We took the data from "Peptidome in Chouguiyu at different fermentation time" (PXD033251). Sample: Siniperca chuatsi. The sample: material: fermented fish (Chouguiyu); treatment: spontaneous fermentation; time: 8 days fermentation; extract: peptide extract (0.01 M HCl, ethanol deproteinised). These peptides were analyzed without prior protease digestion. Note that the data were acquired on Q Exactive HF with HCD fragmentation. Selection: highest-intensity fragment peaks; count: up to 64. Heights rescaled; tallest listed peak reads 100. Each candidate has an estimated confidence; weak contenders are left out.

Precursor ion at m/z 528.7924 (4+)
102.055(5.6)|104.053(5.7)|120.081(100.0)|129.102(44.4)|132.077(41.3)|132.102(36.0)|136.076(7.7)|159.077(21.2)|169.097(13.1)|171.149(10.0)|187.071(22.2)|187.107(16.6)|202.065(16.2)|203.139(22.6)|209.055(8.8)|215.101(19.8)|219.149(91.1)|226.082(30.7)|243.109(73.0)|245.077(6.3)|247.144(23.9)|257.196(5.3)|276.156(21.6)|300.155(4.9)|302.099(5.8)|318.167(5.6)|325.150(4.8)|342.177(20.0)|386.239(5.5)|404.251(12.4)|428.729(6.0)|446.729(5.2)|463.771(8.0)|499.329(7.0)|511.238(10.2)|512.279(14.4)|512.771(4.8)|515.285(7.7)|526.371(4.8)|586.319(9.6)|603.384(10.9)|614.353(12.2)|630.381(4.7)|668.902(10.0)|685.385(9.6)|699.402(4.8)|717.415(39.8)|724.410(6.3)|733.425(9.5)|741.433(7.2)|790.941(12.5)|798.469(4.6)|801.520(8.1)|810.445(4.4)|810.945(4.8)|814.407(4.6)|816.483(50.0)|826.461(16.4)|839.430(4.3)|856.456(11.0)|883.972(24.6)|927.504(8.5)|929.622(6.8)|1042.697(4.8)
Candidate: FVVDADEMYLKGKLVKKE - firm
Molecular formula: C97H158N22O28S | Calculated mass: 2111.1337 Da | Precursor error: +3.2 ppm | Share of listed intensity explained: 36% | Observed mass: 2111.140 Da | Order not fixed by the main ion series: F1-V2, G12-V15, K17-E18
Fragment ions: {"276.156": "y2", "404.251": "y3", "801.520": "y7", "929.622": "y8", "1042.697": "y9", "603.384": "y10++", "668.902": "y11++", "733.425": "y12++", "790.941": "y13++", "826.461": "y14++", "883.972": "y15++", "247.144": "b2", "386.239": "y3-H2O", "219.149": "a2", "302.099": "internal-DAD", "102.055": "immonium E", "104.053": "immonium M", "120.081": "immonium F", "136.076": "immonium Y"}